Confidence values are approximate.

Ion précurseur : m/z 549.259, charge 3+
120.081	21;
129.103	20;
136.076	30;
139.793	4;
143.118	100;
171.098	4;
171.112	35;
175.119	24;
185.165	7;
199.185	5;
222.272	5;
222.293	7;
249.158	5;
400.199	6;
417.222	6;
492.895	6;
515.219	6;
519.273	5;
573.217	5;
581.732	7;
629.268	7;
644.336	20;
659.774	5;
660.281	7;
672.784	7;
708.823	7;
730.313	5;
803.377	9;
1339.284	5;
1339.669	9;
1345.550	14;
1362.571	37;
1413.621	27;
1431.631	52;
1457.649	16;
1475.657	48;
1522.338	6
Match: AVITVPAYFNDNQR with a calcium ion in place of two protons (+37.947 Da) (unlocalised) (0.40); alternatively something else (0.60)
Neutral mass: 1644.755 Da
Peak annotations:
a2: 143.118
y12: 1475.657
y11: 1362.571
b2: 171.112
Imm-Y: 136.076
y1: 175.119
Imm-F: 120.081
y12-H2O: 1457.649
y11-NH3: 1345.550
y9²⁺: 581.732
y11-H2O²⁺: 672.784
y3: 417.222
y9-NH3²⁺: 573.217

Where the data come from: Source organism: Verticillium dahliae JR2. Sample conditions: strain: JR2; material: mycelium; medium: potato dextrose medium; time: 72 h growth; extract: GFP-Trap affinity pull-down. The peptides come from proteins digested with trypsin. Acquired on Q Exactive HF. Processing: isotope clusters collapsed and converted to charge 1; other peaks left as measured.